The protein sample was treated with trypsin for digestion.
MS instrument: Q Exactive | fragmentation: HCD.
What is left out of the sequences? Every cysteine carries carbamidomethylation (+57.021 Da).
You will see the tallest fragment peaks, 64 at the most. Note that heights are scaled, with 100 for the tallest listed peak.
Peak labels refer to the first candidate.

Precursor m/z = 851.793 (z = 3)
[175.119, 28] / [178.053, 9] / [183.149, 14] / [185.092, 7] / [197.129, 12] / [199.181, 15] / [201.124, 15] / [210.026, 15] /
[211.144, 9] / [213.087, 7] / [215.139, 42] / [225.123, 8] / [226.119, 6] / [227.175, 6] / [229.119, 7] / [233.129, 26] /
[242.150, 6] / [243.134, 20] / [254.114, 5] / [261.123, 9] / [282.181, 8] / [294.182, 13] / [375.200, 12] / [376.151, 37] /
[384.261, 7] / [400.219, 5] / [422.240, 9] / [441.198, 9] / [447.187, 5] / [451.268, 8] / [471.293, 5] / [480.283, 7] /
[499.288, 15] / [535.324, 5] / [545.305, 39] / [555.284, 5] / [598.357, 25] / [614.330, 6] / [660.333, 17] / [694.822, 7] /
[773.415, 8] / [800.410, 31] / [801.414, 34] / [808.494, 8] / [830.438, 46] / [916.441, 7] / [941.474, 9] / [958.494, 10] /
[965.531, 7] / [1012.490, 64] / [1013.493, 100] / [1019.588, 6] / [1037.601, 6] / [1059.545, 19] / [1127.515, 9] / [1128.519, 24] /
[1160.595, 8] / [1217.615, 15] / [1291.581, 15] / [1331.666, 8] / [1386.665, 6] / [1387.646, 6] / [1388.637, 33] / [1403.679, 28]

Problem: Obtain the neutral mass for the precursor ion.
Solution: 2552.357 Da, the result of (m/z minus 1.00728) times 3.

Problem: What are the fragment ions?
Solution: y1 = 175.12; y3 = 375.20; y5 = 545.31; y6 = 660.33; y7 = 773.42; y8 = 830.44; y9 = 958.49; y10 = 1059.55; y11 = 1160.60; y12 = 1217.62; y14 = 1403.68; b4 = 400.22; b5 = 499.29; b6 = 598.36; b8 = 808.49; b11 = 1037.60; y9-NH3 = 941.47; y16-H2O²⁺ = 800.41; b11-H2O = 1019.59; a5 = 471.29; int LAG = 242.15; int PLA = 282.18; int KGVV = 384.26

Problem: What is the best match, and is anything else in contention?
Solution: VDKGVVPLAGTIGEGTTQGLDGLAER (confident, 99%)

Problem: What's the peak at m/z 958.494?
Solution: The peak at m/z 958.494 is the ion y9, which here means the last 9 residues (QGLDGLAER), charge 1+.